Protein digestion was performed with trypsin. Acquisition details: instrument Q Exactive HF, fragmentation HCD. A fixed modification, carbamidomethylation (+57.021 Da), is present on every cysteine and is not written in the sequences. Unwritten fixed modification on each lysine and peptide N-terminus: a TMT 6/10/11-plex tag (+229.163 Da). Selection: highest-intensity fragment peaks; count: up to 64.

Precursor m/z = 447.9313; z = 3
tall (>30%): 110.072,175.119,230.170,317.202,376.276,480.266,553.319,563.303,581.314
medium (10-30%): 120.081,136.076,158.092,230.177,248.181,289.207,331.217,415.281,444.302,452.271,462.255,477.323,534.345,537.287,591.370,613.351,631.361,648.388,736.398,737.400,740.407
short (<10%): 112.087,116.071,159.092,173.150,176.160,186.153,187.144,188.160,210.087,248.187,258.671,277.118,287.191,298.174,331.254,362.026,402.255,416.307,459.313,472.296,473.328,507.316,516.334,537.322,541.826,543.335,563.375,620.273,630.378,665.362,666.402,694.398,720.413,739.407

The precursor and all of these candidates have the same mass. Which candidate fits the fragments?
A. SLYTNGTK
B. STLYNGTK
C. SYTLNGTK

Pick C, SYTLNGTK. How many b and y ions does each candidate match? 6 for A, 6 for B and 8 for C.

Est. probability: 99%
Interpreted peaks:
| m/z | ion |
|---|---|
| 136.076 | Imm-Y |
| 230.170 | tag ion |
| 258.671 | y3-H2O++ |
| 289.207 | a1 |
| 317.202 | b1 |
| 376.276 | y1 |
| 452.271 | a2 |
| 459.313 | y2-H2O |
| 462.255 | b2-H2O |
| 477.323 | y2 |
| 480.266 | b2 |
| 516.334 | y3-H2O |
| 534.345 | y3 |
| 553.319 | a3 |
| 563.303 | b3-H2O |
| 581.314 | b3 |
| 630.378 | y4-H2O |
| 631.361 | y4-NH3 |
| 648.388 | y4 |
| 666.402 | a4 |
| 694.398 | b4 |